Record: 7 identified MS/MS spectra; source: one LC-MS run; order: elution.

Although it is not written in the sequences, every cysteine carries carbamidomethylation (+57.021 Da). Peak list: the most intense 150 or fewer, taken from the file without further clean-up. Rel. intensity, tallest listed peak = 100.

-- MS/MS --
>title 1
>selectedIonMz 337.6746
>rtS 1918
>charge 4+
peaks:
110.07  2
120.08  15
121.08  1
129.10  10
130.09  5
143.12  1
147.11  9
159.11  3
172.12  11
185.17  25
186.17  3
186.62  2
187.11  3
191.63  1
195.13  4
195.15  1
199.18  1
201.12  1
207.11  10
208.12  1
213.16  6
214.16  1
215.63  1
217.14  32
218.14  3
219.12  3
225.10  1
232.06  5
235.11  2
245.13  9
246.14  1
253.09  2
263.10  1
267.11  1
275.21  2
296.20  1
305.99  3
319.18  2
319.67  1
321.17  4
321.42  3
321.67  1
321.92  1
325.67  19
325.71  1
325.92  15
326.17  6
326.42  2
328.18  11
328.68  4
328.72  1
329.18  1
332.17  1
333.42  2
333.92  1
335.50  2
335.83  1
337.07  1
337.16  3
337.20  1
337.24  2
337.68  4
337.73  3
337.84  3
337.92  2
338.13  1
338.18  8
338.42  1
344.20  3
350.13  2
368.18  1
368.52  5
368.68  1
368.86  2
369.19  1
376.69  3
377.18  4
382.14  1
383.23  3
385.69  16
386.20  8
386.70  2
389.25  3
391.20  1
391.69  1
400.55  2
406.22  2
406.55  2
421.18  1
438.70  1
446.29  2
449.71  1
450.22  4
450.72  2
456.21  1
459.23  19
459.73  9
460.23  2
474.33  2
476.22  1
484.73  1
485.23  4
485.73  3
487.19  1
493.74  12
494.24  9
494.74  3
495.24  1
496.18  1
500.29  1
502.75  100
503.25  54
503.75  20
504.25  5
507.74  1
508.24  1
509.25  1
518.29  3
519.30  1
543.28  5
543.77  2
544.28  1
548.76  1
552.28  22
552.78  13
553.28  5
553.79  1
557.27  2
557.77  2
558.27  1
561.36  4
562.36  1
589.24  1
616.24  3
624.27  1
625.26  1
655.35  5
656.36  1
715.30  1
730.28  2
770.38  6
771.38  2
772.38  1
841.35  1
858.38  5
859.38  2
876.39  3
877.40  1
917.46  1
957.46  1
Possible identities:
- MLVSFDHENKK (99%)
Monoisotopic mass: 1346.6653 Da; Backbone bonds with an ion: 10 of 10; Order not shown by the fragments: none
Ions assigned: 502.75 is y8++; 503.25 is y8++ isotope; 217.14 is a2; 185.17 is int LV-CO; 552.28 is y9++; 503.75 is y8++ 2nd isotope; 459.23 is y7++; 385.69 is y6++; 120.08 is imm(F); 552.78 is y9++ isotope; 493.74 is y8-H2O++; 328.18 is y5++; 129.10 is y1-H2O; 207.11 is int SF-CO; 245.13 is b2; 494.24 is y8-H2O++ isotope; 459.73 is y7++ isotope; 147.11 is y1; 386.20 is y6++ isotope; 213.16 is int LV; 770.38 is y6; 553.28 is y9++ 2nd isotope; 130.09 is y1-NH3; 504.25 is y8++ 3rd isotope; 368.52 is y9+++; 543.28 is y9-H2O++; 655.35 is y5; 377.18 is y6-NH3++; 450.22 is y7-H2O++; 328.68 is y5++ isotope; 337.68 is parent++++; 195.13 is y3++; 159.11 is int VS-CO; 187.11 is int VS; 376.69 is y6-H2O++; 218.14 is a2 isotope; 518.29 is y4; 186.17 is int LV-CO isotope; 219.12 is y5+++; 494.74 is y8-H2O++ 2nd isotope; 389.25 is y3; 344.20 is b3; 368.86 is y9+++ isotope; 253.09 is int DH; 235.11 is int SF; 460.23 is y7++ 2nd isotope; 333.42 is parent-NH3++++; 450.72 is y7-H2O++ isotope; 110.07 is imm(H); 771.38 is y6 isotope; 406.22 is y10+++; 275.21 is y2; 335.50 is y8+++; 337.92 is parent++++ isotope; 350.13 is int SFD; 406.55 is y10+++ isotope; 319.18 is y5-H2O++; 386.70 is y6++ 2nd isotope; 543.77 is y9-H2O++ isotope; 186.62 is y3-NH3++; 656.36 is y5 isotope; 246.14 is b2 isotope; 382.14 is int DHE; 500.29 is y4-H2O; 208.12 is int SF-CO isotope; 267.11 is int HE; 335.83 is y8+++ isotope; 509.25 is int HENK; 487.19 is int SFDH; 319.67 is y5-NH3++; 544.28 is y9-H2O++ 2nd isotope; 519.30 is y4 isotope; 214.16 is int LV isotope; 263.10 is int FD; 772.38 is y6 2nd isotope; 369.19 is y9+++ 2nd isotope; 553.79 is y9++ 3rd isotope; 329.18 is y5++ 2nd isotope; 121.08 is imm(F) isotope; 495.24 is y8-H2O++ 3rd isotope; 225.10 is int DH-CO; 496.18 is int DHEN

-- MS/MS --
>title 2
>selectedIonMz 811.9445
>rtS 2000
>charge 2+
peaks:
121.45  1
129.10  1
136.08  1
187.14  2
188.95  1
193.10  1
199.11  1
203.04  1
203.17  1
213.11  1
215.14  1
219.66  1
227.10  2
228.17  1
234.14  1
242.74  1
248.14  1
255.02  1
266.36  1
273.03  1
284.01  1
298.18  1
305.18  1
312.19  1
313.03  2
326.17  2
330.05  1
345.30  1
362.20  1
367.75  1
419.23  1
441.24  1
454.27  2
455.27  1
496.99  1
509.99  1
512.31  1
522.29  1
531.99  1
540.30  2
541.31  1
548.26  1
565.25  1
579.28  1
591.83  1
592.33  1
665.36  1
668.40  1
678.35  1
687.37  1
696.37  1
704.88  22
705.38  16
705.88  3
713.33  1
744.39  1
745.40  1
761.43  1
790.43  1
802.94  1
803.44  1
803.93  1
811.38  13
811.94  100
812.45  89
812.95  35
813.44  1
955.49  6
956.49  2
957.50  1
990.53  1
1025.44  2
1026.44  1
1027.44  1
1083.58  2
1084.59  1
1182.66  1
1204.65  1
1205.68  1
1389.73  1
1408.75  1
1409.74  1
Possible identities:
- TLPEVKPNPVEGGASK (99%)
Monoisotopic mass: 1621.8675 Da; Backbone bonds with an ion: 12 of 15; Order not shown by the fragments: P7-N8, P9-V10, S15-K16
Ions assigned: 811.94 is parent++; 812.45 is parent++ isotope; 812.95 is parent++ 2nd isotope; 704.88 is y14++; 705.38 is y14++ isotope; 955.49 is y10; 705.88 is y14++ 2nd isotope; 956.49 is y10 isotope; 326.17 is int PEV; 1083.58 is y11; 454.27 is int PEVK; 540.30 is b5; 227.10 is int PE; 187.14 is a2; 419.23 is y5; 1408.75 is y14; 215.14 is b2; 591.83 is y12++; 1084.59 is y11 isotope; 1409.74 is y14 isotope; 802.94 is parent-H2O++; 234.14 is y2; 813.44 is parent++ 3rd isotope; 803.44 is parent-H2O++ isotope; 441.24 is b4; 129.10 is y1-H2O; 744.39 is y8; 1182.66 is y12; 696.37 is y14-NH3++; 668.40 is b6; 455.27 is int PEVK isotope; 228.17 is int VK; 592.33 is y12++ isotope; 541.31 is b5 isotope; 957.50 is y10 2nd isotope; 512.31 is a5; 1204.65 is b11; 761.43 is y15++; 522.29 is b5-H2O; 548.26 is y6; 1389.73 is b14; 199.11 is int PE-CO; 803.93 is parent-H2O++ 2nd isotope; 305.18 is y3; 665.36 is int PEVKPN; 362.20 is y4; 745.40 is y8 isotope; 312.19 is b3

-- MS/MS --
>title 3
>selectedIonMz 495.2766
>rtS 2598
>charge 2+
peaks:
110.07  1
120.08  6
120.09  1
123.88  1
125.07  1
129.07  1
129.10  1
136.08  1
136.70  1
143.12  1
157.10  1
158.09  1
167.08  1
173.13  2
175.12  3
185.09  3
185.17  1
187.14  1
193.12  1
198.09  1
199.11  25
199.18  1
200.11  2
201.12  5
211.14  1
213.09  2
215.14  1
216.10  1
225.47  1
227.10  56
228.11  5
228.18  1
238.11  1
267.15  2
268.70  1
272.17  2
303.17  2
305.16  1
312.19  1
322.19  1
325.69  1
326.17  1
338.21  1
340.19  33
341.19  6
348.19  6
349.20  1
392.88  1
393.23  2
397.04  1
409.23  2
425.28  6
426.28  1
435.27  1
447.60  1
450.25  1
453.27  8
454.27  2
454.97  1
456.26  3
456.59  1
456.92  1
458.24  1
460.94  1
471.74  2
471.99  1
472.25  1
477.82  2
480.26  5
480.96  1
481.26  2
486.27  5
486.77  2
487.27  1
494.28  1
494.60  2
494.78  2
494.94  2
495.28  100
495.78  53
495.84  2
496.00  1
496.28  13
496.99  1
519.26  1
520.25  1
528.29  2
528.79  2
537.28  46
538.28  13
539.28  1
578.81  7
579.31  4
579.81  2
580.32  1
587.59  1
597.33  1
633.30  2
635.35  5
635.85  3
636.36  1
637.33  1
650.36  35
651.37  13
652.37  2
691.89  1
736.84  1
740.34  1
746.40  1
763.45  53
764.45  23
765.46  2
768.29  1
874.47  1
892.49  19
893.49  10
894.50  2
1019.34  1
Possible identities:
- PELLGSAFR (99%)
Monoisotopic mass: 988.5342 Da; Backbone bonds with an ion: 8 of 8; Order not shown by the fragments: none
Ions assigned: 495.28 is parent++; 227.10 is b2; 495.78 is parent++ isotope; 763.45 is y7; 537.28 is y5; 650.36 is y6; 340.19 is b3; 199.11 is a2; 764.45 is y7 isotope; 892.49 is y8; 496.28 is parent++ 2nd isotope; 651.37 is y6 isotope; 538.28 is y5 isotope; 893.49 is y8 isotope; 453.27 is b4; 120.08 is imm(F); 341.19 is b3 isotope; 425.28 is a4; 228.11 is b2 isotope; 480.26 is y4; 486.27 is parent-H2O++; 175.12 is y1; 765.46 is y7 2nd isotope; 486.77 is parent-H2O++ isotope; 454.27 is b4 isotope; 481.26 is y4 isotope; 393.23 is y3; 652.37 is y6 2nd isotope; 200.11 is a2 isotope; 894.50 is y8 2nd isotope; 322.19 is y2; 305.16 is y2-NH3; 539.28 is y5 2nd isotope; 426.28 is a4 isotope; 216.10 is int GSA; 874.47 is y8-H2O; 520.25 is y5-NH3; 487.27 is parent-H2O++ 2nd isotope; 597.33 is b6; 325.69 is y6++; 312.19 is a3; 158.09 is y1-NH3; 198.09 is int GSA-H2O

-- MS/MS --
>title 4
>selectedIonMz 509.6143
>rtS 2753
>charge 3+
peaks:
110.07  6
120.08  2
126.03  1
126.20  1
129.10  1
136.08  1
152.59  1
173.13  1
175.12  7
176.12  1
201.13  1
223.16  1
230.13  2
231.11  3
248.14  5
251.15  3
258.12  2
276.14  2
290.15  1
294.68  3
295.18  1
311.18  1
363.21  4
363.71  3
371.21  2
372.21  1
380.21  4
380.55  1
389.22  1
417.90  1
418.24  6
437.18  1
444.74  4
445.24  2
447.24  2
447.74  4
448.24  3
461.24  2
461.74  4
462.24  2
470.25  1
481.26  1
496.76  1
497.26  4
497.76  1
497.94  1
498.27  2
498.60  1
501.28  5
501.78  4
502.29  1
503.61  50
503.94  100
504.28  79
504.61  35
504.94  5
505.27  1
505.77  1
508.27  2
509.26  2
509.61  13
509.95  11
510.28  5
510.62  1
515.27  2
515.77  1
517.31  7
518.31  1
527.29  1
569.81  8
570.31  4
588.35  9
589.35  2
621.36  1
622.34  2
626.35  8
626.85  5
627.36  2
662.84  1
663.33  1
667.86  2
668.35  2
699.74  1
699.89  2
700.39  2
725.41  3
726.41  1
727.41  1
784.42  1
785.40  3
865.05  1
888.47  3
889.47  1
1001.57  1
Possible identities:
- QFLHIYHAVKDR (99%)
Monoisotopic mass: 1525.8154 Da; Backbone bonds with an ion: 11 of 11; Order not shown by the fragments: none
Ions assigned: 503.94 is parent-NH3+++; 504.28 is parent-NH3+++ isotope; 503.61 is parent-H2O+++; 504.61 is parent-NH3+++ 2nd isotope; 509.61 is parent+++; 509.95 is parent+++ isotope; 588.35 is y5; 569.81 is y9++; 626.35 is y10++; 175.12 is y1; 517.31 is y4; 418.24 is y3; 110.07 is imm(H); 510.28 is parent+++ 2nd isotope; 504.94 is parent-NH3+++ 3rd isotope; 248.14 is a2; 626.85 is y10++ isotope; 501.28 is y8++; 444.74 is y7++; 380.21 is y9+++; 570.31 is y9++ isotope; 497.26 is b8-NH3++; 501.78 is y8++ isotope; 363.21 is y6++; 461.74 is b7-NH3++; 294.68 is y5++; 725.41 is y6; 888.47 is y7; 363.71 is y6++ isotope; 251.15 is int LH; 785.40 is b6-NH3; 700.39 is y11++ isotope; 699.89 is y11++; 627.36 is y10++ 2nd isotope; 668.35 is b11-NH3++; 622.34 is b5-NH3; 589.35 is y5 isotope; 461.24 is b7-H2O++; 462.24 is b7-NH3++ isotope; 276.14 is b2; 445.24 is y7++ isotope; 667.86 is b11-H2O++; 120.08 is imm(F); 258.12 is b2-H2O; 371.21 is b3-H2O; 380.55 is y9+++ isotope; 518.31 is y4 isotope; 784.42 is b6-H2O; 621.36 is b5-H2O; 417.90 is y10+++; 726.41 is y6 isotope; 223.16 is int LH-CO; 295.18 is y5++ isotope; 496.76 is b8-H2O++; 136.08 is imm(Y); 290.15 is y2; 470.25 is b7++; 502.29 is y8++ 2nd isotope; 510.62 is parent+++ 3rd isotope; 497.76 is b8-NH3++ isotope; 389.22 is b3; 889.47 is y7 isotope; 176.12 is y1 isotope; 311.18 is b5-H2O++; 372.21 is b3-H2O isotope

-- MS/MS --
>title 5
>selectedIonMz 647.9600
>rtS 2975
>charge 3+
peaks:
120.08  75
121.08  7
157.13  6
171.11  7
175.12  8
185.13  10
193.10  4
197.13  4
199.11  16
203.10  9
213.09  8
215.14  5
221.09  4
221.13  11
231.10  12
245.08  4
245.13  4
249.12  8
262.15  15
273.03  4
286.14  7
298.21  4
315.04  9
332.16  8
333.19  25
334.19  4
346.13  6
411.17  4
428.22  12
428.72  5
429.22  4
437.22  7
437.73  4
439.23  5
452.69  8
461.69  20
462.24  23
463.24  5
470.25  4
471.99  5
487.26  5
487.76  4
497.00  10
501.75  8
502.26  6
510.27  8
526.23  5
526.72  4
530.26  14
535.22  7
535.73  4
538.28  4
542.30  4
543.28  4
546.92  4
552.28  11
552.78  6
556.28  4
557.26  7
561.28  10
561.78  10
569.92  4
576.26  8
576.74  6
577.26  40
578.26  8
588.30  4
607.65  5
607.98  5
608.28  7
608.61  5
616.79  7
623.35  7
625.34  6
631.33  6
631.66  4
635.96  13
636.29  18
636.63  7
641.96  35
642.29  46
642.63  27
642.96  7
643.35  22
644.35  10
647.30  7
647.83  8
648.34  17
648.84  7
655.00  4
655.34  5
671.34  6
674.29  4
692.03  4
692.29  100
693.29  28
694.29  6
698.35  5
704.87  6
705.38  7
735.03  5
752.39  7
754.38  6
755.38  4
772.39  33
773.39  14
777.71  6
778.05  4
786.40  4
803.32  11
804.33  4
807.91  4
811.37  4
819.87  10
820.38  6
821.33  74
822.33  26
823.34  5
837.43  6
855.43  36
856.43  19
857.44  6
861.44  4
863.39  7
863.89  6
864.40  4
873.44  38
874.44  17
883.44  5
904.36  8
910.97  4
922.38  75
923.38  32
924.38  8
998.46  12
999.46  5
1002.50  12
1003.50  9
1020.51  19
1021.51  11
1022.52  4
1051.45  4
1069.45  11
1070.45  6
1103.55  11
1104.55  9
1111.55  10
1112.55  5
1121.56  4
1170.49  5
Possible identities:
- TPSPFIETFTEDDEASR (90%)
Monoisotopic mass: 1940.8640 Da; Backbone bonds with an ion: 13 of 16; Order not shown by the fragments: T1-P2, P4-F5, D13-E14
Ions assigned: 692.29 is y6; 922.38 is y8; 120.08 is imm(F); 821.33 is y7; 642.29 is parent-NH3+++; 577.26 is y5; 873.44 is b8; 855.43 is b8-H2O; 641.96 is parent-H2O+++; 772.39 is b7; 923.38 is y8 isotope; 693.29 is y6 isotope; 642.63 is parent-NH3+++ isotope; 822.33 is y7 isotope; 333.19 is y3; 643.35 is b6; 461.69 is y8++; 1020.51 is b9; 856.43 is b8-H2O isotope; 874.44 is b8 isotope; 199.11 is b2; 262.15 is y2; 530.26 is b5; 773.39 is b7 isotope; 1002.50 is b9-H2O; 1021.51 is b9 isotope; 1069.45 is y9; 803.32 is y7-H2O; 1103.55 is b10-H2O; 221.13 is int TF-CO; 819.87 is y14-H2O++; 644.35 is b6 isotope; 1003.50 is b9-H2O isotope; 1104.55 is b10-H2O isotope; 924.38 is y8 2nd isotope; 249.12 is int TF; 578.26 is y5 isotope; 332.16 is int SPF; 904.36 is y8-H2O; 452.69 is y8-H2O++; 175.12 is y1; 535.22 is y9++; 642.96 is parent-NH3+++ 2nd isotope; 863.39 is y15-H2O++; 171.11 is a2; 286.14 is b3; 121.08 is imm(F) isotope; 576.74 is y10-H2O++; 625.34 is b6-H2O; 857.44 is b8-H2O 2nd isotope; 671.34 is int PSPFIE; 346.13 is int TED; 694.29 is y6 2nd isotope; 754.38 is b7-H2O; 820.38 is y14-H2O++ isotope; 863.89 is y15-H2O++ isotope; 1070.45 is y9 isotope; 526.23 is y9-H2O++; 1170.49 is y10; 823.34 is y7 2nd isotope; 487.26 is int PFIE; 429.22 is int PSPF; 334.19 is y3 isotope; 755.38 is b7-H2O isotope; 245.08 is int ED; 1121.56 is b10; 245.13 is y2-NH3; 542.30 is int PSPFI; 804.33 is y7-H2O isotope; 411.17 is y7++; 588.30 is int PFIET; 526.72 is y9-H2O++ isotope; 535.73 is y9++ isotope

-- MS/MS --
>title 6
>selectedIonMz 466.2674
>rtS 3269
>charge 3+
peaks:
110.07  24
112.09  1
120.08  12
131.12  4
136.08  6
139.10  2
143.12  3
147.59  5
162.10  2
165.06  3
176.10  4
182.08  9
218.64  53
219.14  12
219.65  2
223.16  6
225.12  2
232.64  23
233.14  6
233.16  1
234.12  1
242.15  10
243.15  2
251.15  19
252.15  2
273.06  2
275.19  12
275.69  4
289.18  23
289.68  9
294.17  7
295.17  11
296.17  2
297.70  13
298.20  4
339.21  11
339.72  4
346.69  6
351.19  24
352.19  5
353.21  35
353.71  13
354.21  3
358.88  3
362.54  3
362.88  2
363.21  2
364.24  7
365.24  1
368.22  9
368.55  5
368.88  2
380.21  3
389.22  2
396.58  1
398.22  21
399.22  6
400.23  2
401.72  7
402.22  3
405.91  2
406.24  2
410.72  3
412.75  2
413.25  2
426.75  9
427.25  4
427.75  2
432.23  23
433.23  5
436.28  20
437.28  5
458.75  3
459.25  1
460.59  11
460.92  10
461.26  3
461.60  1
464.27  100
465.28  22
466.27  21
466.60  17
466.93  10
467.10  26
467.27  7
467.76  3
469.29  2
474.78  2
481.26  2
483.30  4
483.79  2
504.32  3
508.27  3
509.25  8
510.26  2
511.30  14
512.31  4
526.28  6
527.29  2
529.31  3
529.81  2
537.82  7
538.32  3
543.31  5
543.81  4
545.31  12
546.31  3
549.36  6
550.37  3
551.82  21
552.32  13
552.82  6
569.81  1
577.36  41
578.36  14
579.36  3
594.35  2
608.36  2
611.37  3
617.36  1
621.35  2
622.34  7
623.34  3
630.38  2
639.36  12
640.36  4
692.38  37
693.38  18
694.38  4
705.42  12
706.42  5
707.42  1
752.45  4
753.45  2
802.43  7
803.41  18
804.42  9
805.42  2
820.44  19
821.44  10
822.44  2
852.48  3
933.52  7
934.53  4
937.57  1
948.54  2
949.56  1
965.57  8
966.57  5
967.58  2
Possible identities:
- RHGILQFLHIY (99%)
Monoisotopic mass: 1395.7775 Da; Backbone bonds with an ion: 9 of 10; Order not shown by the fragments: R1-H2
Ions assigned: 464.27 is b4; 577.36 is b5; 692.38 is y5; 353.21 is b6++; 110.07 is imm(H); 351.19 is b3; 232.64 is b4++; 289.18 is b5++; 432.23 is y3; 465.28 is b4 isotope; 551.82 is b9++; 466.27 is parent+++; 398.22 is int FLH; 436.28 is a4; 820.44 is y6; 251.15 is int LH; 803.41 is y6-NH3; 693.38 is y5 isotope; 466.60 is parent+++ isotope; 578.36 is b5 isotope; 511.30 is int FLHI; 552.32 is b9++ isotope; 353.71 is b6++ isotope; 545.31 is y4; 705.42 is b6; 120.08 is imm(F); 295.17 is y2; 460.59 is parent-NH3+++; 466.93 is parent+++ 2nd isotope; 460.92 is parent-NH3+++ isotope; 242.15 is int LQ; 821.44 is y6 isotope; 426.75 is b7++; 182.08 is y1; 804.42 is y6-NH3 isotope; 289.68 is b5++ isotope; 965.57 is b8; 294.17 is b2; 467.27 is parent+++ 3rd isotope; 364.24 is int LHI; 933.52 is y7; 346.69 is y5++; 399.22 is int FLH isotope; 233.14 is b4++ isotope; 223.16 is int LH-CO; 136.08 is imm(Y); 549.36 is a5; 552.82 is b9++ 2nd isotope; 526.28 is int QFLH; 966.57 is b8 isotope; 433.23 is y3 isotope; 368.55 is y9+++; 352.19 is b3 isotope; 147.59 is b2++; 437.28 is a4 isotope; 706.42 is b6 isotope; 543.31 is b9-NH3++; 934.53 is y7 isotope; 176.10 is b3++; 512.31 is int FLHI isotope; 543.81 is b9-NH3++ isotope; 427.25 is b7++ isotope; 694.38 is y5 2nd isotope; 579.36 is b5 2nd isotope; 461.26 is parent-NH3+++ 2nd isotope; 546.31 is y4 isotope; 354.21 is b6++ 2nd isotope; 550.37 is a5 isotope; 458.75 is y7-NH3++; 410.72 is y6++; 852.48 is b7; 805.42 is y6-NH3 2nd isotope; 252.15 is int LH isotope; 427.75 is b7++ 2nd isotope; 822.44 is y6 2nd isotope; 948.54 is b8-NH3; 389.22 is int LQF; 608.36 is b10++; 368.88 is y9+++ isotope; 527.29 is int QFLH isotope; 296.17 is y2 isotope; 967.58 is b8 2nd isotope; 243.15 is int LQ isotope; 474.78 is b8-NH3++; 365.24 is int LHI isotope; 112.09 is imm(R-NH3); 459.25 is y7-NH3++ isotope; 461.60 is parent-NH3+++ 3rd isotope; 937.57 is a8; 707.42 is b6 2nd isotope

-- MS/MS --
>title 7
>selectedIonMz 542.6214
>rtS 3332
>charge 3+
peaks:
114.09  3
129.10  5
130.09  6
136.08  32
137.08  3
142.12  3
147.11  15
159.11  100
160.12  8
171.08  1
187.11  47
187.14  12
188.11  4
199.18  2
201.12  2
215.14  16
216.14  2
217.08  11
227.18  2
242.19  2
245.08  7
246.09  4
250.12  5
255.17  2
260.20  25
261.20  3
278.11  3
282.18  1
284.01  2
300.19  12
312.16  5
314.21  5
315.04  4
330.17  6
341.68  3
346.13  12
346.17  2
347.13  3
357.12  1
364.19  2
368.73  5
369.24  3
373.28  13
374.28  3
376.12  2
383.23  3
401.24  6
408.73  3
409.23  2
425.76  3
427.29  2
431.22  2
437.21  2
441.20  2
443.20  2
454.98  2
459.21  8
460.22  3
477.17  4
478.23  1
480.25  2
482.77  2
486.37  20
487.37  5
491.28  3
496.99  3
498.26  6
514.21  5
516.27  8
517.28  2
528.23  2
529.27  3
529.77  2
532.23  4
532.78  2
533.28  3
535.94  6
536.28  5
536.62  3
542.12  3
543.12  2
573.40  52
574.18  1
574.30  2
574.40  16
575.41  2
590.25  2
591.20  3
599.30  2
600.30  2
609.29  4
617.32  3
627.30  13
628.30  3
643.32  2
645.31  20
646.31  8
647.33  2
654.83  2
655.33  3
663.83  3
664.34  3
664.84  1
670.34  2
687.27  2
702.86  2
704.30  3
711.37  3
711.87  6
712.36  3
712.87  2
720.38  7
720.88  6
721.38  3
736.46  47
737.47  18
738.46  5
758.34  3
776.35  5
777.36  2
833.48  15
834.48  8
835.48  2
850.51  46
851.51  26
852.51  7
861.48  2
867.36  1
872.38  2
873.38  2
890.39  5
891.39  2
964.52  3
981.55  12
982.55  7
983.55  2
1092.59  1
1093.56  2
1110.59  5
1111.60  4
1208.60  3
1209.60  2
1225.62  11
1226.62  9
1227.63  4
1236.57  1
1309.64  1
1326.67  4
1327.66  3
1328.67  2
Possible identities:
- SVITDEMNYSLILK (99%)
Monoisotopic mass: 1624.8382 Da; Backbone bonds with an ion: 12 of 13; Order not shown by the fragments: S1-V2
Ions assigned: 159.11 is a2; 573.40 is y5; 187.11 is b2; 736.46 is y6; 850.51 is y7; 136.08 is imm(Y); 851.51 is y7 isotope; 260.20 is y2; 645.31 is b6; 486.37 is y4; 737.47 is y6 isotope; 215.14 is int IT; 574.40 is y5 isotope; 147.11 is y1; 833.48 is y7-NH3; 627.30 is b6-H2O; 373.28 is y3; 981.55 is y8; 346.13 is int TDE; 300.19 is b3; 187.14 is y3++; 1225.62 is y10; 217.08 is int TD; 1226.62 is y10 isotope; 160.12 is a2 isotope; 834.48 is y7-NH3 isotope; 516.27 is b5; 459.21 is int ITDE; 646.31 is b6 isotope; 720.38 is y12++; 852.51 is y7 2nd isotope; 245.08 is int DE; 982.55 is y8 isotope; 498.26 is b5-H2O; 130.09 is y1-NH3; 720.88 is y12++ isotope; 330.17 is int ITD; 401.24 is b4; 250.12 is int NY-CO; 776.35 is b7; 1110.59 is y9; 129.10 is y1-H2O; 487.37 is y4 isotope; 314.21 is int VIT; 890.39 is b8; 368.73 is y6++; 312.16 is int ITD-H2O; 738.46 is y6 2nd isotope; 1227.63 is y10 2nd isotope; 246.09 is int MN; 477.17 is int TDEM; 1326.67 is y11; 188.11 is b2 isotope; 1111.60 is y9 isotope; 964.52 is y8-NH3; 628.30 is b6-H2O isotope; 374.28 is y3 isotope; 655.33 is y11-NH3++; 278.11 is int NY; 383.23 is b4-H2O; 721.38 is y12++ 2nd isotope; 369.24 is y6++ isotope; 491.28 is y8++; 663.83 is y11++; 617.32 is a6; 425.76 is y7++; 711.37 is y12-H2O++; 347.13 is int TDE isotope; 261.20 is y2 isotope; 137.08 is imm(Y) isotope; 758.34 is b7-H2O; 1208.60 is y10-NH3; 575.41 is y5 2nd isotope; 777.36 is b7 isotope; 891.39 is b8 isotope; 227.18 is int LI; 1093.56 is y9-NH3; 1209.60 is y10-NH3 isotope; 482.77 is y8-NH3++; 201.12 is int SL; 873.38 is b8-H2O isotope; 216.14 is int IT isotope; 872.38 is b8-H2O; 346.17 is int YSL-H2O; 376.12 is int DEM; 983.55 is y8 2nd isotope; 242.19 is y2-H2O; 654.83 is y11-H2O++; 364.19 is int YSL; 835.48 is y7-NH3 2nd isotope; 517.28 is b5 isotope; 199.18 is int LI-CO; 427.29 is int SLIL; 1309.64 is y11-NH3; 478.23 is int NYSL; 1092.59 is y9-H2O; 282.18 is b3-H2O

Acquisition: Origin (species): Homo sapiens. The technique used to fragment the peptides was HCD.